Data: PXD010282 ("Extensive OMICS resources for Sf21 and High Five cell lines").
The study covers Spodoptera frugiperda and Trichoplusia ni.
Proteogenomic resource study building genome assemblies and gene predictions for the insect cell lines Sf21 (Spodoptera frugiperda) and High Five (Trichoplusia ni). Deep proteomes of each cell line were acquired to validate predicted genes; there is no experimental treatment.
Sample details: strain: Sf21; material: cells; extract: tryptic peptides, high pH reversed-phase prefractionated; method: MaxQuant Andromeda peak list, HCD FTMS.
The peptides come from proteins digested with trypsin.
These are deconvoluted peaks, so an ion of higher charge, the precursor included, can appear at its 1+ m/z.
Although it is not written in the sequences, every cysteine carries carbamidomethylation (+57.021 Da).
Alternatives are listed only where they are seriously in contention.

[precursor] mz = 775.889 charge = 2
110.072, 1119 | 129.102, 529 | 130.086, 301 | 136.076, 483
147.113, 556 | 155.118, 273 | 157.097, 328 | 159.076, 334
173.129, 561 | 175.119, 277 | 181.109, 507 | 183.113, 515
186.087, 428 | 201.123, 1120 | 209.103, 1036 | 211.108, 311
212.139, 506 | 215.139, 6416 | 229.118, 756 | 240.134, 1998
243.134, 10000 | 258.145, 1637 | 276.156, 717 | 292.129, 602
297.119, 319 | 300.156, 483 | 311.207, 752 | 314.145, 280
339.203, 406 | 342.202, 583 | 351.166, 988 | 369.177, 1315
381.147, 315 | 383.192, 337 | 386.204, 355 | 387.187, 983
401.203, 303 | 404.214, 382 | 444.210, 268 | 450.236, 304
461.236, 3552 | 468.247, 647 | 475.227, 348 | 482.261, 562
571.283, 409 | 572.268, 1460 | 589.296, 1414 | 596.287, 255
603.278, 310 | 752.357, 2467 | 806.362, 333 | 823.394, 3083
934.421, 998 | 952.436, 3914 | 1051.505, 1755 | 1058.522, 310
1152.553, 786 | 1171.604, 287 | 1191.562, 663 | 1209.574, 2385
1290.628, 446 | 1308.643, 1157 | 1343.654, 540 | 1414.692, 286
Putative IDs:
#1 IEVGTVEAYQGQEK	confident
Chemical formula: C67H107N17O25; Calculated monoisotopic mass: 1549.7624 Da; Share of listed intensity explained: 81%; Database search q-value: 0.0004; Order not fixed by the main ion series: I1-E2
Assigned peaks:
m/z 147.11: y1+
m/z 276.16: y2+
m/z 404.21: y3+
m/z 461.24: y4+
m/z 589.30: y5+
m/z 752.36: y6+
m/z 823.39: y7+
m/z 952.44: y8+
m/z 1051.51: y9+
m/z 1152.55: y10+
m/z 1209.57: y11+
m/z 1308.64: y12+
m/z 243.13: b2+
m/z 342.20: b3+
m/z 129.10: y1-H2O+
m/z 130.09: y1-NH3+
m/z 258.15: y2-H2O+
m/z 386.20: y3-H2O+
m/z 387.19: y3-NH3+
m/z 444.21: y4-NH3+
m/z 571.28: y5-H2O+
m/z 572.27: y5-NH3+
m/z 806.36: y7-NH3+
m/z 934.42: y8-H2O+
m/z 1191.56: y11-H2O+
m/z 596.29: y11-H2O++
m/z 1290.63: y12-H2O+
m/z 482.26: b5-H2O+
m/z 215.14: a2+
m/z 157.10: int VG
m/z 159.08: int GT
m/z 173.13: int TV-CO
m/z 183.11: int TV-H2O
m/z 186.09: int QG
m/z 201.12: int TV
m/z 211.11: int EV-H2O
m/z 229.12: int EV
m/z 292.13: int YQ
m/z 300.16: int VEA
m/z 314.15: int QGQ
m/z 401.20: int TVEA
m/z 136.08: immonium Y